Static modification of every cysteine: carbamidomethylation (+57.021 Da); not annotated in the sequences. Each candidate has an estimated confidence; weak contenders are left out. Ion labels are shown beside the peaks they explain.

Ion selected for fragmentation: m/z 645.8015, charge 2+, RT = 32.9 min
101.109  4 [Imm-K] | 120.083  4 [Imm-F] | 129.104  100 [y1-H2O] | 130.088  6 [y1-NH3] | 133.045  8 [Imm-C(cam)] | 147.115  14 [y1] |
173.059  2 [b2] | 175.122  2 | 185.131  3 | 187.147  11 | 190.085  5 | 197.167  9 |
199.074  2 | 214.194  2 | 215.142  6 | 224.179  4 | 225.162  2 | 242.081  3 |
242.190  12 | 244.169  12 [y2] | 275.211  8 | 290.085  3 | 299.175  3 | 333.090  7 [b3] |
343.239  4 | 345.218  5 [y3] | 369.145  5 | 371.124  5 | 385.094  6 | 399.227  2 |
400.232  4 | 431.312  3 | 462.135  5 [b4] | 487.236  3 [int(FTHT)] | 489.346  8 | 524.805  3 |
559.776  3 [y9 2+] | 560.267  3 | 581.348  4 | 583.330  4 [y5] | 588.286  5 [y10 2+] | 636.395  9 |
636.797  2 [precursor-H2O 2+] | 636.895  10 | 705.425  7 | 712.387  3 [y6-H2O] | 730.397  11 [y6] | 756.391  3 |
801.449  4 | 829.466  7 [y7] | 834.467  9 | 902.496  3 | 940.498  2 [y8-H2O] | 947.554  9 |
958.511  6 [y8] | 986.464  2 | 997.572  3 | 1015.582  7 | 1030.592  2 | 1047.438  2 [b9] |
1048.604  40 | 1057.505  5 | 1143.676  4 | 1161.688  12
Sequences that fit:
* DGCEVFTHTPK [99%]
Modifications: only the fixed ones
Formula: C55H83N15O19S
Calculated mass: 1289.5710 Da
Mass error: +13.5 ppm
Cleavages seen: 9 of 10
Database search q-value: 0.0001
Protein's organism: Carnobacterium maltaromaticum
Measured neutral mass: 1289.588 Da
Residues the ladder does not order: T7-H8
Further peaks fit a co-eluting peptide: KITLETDTLKK, 2+, precursor 645.40. Ions: b2 242.190, y2 275.211, b3 343.239, y4 489.346, y6 705.425, b7 801.449, y7 834.467, b8 902.496, y8 947.554, b9 1015.582, y9 1048.604, b10 1143.676, y10 1161.688

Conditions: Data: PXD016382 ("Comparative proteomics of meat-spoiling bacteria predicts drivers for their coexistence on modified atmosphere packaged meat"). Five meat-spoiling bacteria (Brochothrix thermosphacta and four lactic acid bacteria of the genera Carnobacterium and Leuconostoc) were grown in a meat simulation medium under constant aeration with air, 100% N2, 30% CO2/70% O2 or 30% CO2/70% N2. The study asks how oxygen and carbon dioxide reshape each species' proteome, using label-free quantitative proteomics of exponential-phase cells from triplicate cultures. Recorded for this sample: material: bacterial cells; medium: meat simulation medium; time: exponential growth phase. Protease: trypsin. MS instrument: Q Exactive HF-X | fragmentation: HCD.